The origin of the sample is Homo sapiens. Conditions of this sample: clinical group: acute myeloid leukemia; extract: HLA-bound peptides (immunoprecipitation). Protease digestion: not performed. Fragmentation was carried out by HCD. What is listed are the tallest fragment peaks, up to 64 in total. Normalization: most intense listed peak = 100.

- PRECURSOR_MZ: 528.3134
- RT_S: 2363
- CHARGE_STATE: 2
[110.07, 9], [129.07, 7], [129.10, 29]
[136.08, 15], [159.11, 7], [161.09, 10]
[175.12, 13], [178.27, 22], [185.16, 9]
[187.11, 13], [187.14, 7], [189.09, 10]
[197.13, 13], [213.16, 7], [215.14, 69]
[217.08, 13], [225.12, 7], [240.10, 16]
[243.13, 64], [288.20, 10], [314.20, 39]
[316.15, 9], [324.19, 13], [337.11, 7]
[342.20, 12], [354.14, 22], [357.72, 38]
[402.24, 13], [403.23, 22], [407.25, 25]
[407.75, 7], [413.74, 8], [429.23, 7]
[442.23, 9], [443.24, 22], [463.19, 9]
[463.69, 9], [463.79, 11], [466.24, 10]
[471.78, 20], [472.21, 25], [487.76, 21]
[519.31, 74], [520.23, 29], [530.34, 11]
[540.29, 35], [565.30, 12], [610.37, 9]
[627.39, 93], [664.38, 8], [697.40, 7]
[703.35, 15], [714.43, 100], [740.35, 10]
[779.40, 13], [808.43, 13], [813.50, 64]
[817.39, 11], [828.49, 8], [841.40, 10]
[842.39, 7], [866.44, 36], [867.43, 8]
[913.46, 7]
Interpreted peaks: 175.12 (y1); 402.24 (y3); 530.34 (y4); 627.39 (y5); 314.20 (y5++); 714.43 (y6); 357.72 (y6++); 813.50 (y7); 407.25 (y7++); 463.79 (y8++); 243.13 (b2); 342.20 (b3); 429.23 (b4); 610.37 (y5-NH3); 697.40 (y6-NH3); 225.12 (b2-H2O); 324.19 (b3-H2O); 215.14 (a2); 519.31 (p-H2O++); 159.11 (internal-VS-CO); 185.16 (internal-LV-CO); 187.11 (internal-VS); 213.16 (internal-LV)
Assignment: ELVSPKLNR
Estimated probability: 99%
Calculated monoisotopic mass: 1054.6135 Da
Cleavages seen: 7 of 8
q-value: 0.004
Species: Homo sapiens
Observed mass: 1054.612 Da